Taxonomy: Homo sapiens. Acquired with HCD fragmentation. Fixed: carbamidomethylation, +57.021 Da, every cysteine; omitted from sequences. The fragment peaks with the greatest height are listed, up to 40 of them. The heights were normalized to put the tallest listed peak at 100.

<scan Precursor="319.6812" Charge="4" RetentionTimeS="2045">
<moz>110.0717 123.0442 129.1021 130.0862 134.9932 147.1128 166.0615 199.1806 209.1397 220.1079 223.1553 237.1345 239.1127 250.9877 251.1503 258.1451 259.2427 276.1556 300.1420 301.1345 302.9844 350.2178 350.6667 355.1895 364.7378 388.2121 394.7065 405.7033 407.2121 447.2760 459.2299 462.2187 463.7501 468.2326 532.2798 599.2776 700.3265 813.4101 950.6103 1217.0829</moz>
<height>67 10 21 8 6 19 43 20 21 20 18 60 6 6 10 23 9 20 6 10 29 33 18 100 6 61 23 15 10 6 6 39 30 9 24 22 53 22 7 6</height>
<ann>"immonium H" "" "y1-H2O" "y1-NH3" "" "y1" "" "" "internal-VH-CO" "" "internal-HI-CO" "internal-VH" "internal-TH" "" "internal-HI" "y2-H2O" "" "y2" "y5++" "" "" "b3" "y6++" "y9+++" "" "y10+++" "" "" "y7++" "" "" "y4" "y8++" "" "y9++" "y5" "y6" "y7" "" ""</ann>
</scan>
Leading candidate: LVHIITHGEEK
Posterior probability: 0.99
Calculated mass: 1274.6983 Da; Error: -2.0 ppm; Intensity explained: 75%; Protein match: Myosin regulatory light chain 2, ventricular/cardiac muscle isoform (MYL2, P10916); Position in protein: 155-165; Protein's organism: Homo sapiens